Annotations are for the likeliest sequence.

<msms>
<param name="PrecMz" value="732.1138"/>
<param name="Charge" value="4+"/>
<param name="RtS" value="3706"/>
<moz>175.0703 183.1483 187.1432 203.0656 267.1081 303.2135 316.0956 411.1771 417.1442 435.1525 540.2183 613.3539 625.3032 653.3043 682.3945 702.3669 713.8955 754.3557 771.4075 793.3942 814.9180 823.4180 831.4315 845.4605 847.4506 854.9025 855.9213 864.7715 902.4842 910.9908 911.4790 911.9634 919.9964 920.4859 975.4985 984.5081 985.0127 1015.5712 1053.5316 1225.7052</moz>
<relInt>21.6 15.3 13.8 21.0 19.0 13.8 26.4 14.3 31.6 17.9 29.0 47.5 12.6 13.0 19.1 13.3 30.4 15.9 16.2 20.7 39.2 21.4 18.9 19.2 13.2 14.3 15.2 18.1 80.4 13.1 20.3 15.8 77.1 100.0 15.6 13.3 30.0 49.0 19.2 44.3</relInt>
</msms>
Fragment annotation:
- y7, 902.48
- y17^2, 920.00
- y8, 1015.57
- y10^2, 613.35
- y10, 1225.71
- y15^2, 814.92
- b4-18, 417.14
- y13^2, 713.90
- y18^2 M+1, 985.01
- int. SWHE, 540.22
- b3-18, 316.10
- a2, 175.07
- b2, 203.07
- y21^3, 793.39
- y17-17^2, 911.48
- y6, 845.46
- y5, 682.39
- int. HE, 267.11
- y23^3, 864.77
- b4, 435.15
- y14^2, 771.41
- y18-18^2, 975.50
- int. SWH, 411.18
- y2, 303.21
- y19^3, 702.37
- y18^2, 984.51
- y17-18^2, 910.99
Suggested sequence: DSMTISWHEPLSDGGSPILGYHIERK
Certainty: 99%
Mods: none; Formula: C129H197N35O41S; Monoisotopic mass: 2924.4127 Da; Explained intensity: 73%; From protein: Titin (Ttn, A2ASS6); Species: Mus musculus; Measured neutral mass: 2924.426 Da; Order not fixed by the main ion series: D1-S2, S6-W7, P10-L11, G14-S16, P17-I18, H22-E24, R25-K26

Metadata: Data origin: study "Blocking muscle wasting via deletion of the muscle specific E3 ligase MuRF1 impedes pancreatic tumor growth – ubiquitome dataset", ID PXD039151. The sample analysed here came from Mus musculus. Recorded for this sample: material: tibialis anterior muscle (pooled); extract: diGly (K-ε-GG) ubiquitin remnant peptide enrichment. Protease: trypsin. Fragmentation by HCD; spectra measured on Orbitrap Fusion Lumos.